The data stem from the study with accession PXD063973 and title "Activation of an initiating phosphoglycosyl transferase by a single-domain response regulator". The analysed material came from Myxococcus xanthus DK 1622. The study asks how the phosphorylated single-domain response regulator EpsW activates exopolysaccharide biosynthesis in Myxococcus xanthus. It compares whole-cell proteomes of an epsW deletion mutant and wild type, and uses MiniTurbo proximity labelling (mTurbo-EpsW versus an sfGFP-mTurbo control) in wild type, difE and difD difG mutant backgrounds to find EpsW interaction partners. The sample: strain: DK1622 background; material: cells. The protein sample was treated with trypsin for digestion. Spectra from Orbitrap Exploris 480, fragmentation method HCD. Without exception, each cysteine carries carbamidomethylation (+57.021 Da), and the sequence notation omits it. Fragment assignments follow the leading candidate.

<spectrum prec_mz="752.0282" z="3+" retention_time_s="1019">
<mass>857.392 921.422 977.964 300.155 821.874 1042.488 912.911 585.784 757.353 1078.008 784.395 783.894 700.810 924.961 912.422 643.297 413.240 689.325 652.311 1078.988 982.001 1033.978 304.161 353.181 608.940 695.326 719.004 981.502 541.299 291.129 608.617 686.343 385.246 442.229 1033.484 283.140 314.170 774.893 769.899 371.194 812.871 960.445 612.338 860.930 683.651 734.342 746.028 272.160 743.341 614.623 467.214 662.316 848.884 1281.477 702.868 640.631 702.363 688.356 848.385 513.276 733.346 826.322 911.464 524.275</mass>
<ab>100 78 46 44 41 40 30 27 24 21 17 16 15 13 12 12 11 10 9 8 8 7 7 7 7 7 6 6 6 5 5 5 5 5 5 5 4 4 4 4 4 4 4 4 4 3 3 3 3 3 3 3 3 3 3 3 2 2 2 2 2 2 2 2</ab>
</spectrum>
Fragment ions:
m/z 304.161: y2 +ER
m/z 585.784: y11^2
m/z 643.297: y12^2 +D
m/z 700.810: y13^2 +D
m/z 757.353: y14^2 +L
m/z 821.874: y15^2 +E
m/z 857.392: y16^2 +A
m/z 921.422: y17^2 +Q
m/z 977.964: y18^2 +L
m/z 652.311: y18^3
m/z 1042.488: y19^2 +E
m/z 695.326: y19^3
m/z 1078.008: y20^2 +A
m/z 719.004: y20^3
m/z 300.155: b3 +VAE
m/z 413.240: b4 +L
m/z 541.299: b5 +Q
m/z 612.338: b6 +A
m/z 812.871: y15-H2O^2
m/z 848.385: y16-H2O^2
m/z 848.884: y16-NH3^2
m/z 912.422: y17-H2O^2
m/z 912.911: y17-NH3^2
m/z 1033.484: y19-H2O^2
m/z 1033.978: y19-NH3^2
m/z 524.275: b5-NH3
m/z 272.160: a3
m/z 385.246: a4
m/z 746.028: precursor-H2O^3
m/z 314.170: int. AEL
m/z 353.181: int. ELQ-H2O
m/z 371.194: int. ELQ
m/z 442.229: int. AELQ
Candidate peptides:
1) VAELQAELDDSRGAASHAEER (confident)
Formula: C91H148N30O37 | Matched intensity: 79% | Bonds covered: 11 of 20 | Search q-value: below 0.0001 | From protein: Response regulator FrzS (frzS, Q1D4U9) | Organism: Myxococcus xanthus